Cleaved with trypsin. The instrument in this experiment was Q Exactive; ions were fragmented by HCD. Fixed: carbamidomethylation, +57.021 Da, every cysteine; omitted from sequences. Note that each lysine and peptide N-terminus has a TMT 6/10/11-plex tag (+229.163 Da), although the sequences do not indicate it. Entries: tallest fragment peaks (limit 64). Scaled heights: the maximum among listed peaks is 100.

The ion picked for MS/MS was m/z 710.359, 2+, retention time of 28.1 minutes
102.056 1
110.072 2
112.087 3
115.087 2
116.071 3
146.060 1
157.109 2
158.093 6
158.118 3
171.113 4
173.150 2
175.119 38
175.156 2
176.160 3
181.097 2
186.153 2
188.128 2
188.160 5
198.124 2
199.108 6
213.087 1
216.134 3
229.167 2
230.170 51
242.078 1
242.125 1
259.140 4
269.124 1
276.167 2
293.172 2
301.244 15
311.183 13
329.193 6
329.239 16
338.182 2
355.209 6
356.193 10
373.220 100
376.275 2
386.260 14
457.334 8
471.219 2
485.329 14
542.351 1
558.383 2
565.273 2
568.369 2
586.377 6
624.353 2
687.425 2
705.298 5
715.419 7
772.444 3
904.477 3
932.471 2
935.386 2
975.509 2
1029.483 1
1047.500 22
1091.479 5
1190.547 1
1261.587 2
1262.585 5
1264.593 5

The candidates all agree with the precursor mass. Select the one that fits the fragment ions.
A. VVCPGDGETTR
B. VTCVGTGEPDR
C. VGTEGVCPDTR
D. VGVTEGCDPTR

Choose D, VGVTEGCDPTR.

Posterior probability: 0.99
Assigned peaks: 373.220 [y3], 230.170 [intact tag], 175.119 [y1], 1047.500 [b8], 329.239 [b1], 301.244 [a1], 386.260 [b2], 485.329 [b3], 356.193 [y3-NH3], 457.334 [a3], 715.419 [b5], 355.209 [y3-H2O], 158.093 [y1-NH3], 586.377 [b4], 199.108 [internal-PT], 1091.479 [y10], 705.298 [y6], 171.113 [internal-PT-CO], 259.140 [y2-NH3], 904.477 [a7], 112.087 [immonium R-NH3], 772.444 [b6], 687.425 [a5], 157.109 [y1-H2O], 932.471 [b7], 276.167 [y2], 935.386 [y8], 181.097 [internal-PT-H2O], 471.219 [y4-NH3], 558.383 [a4], 568.369 [b4-H2O], 102.056 [immonium E], 1029.483 [b8-H2O], 213.087 [internal-DP]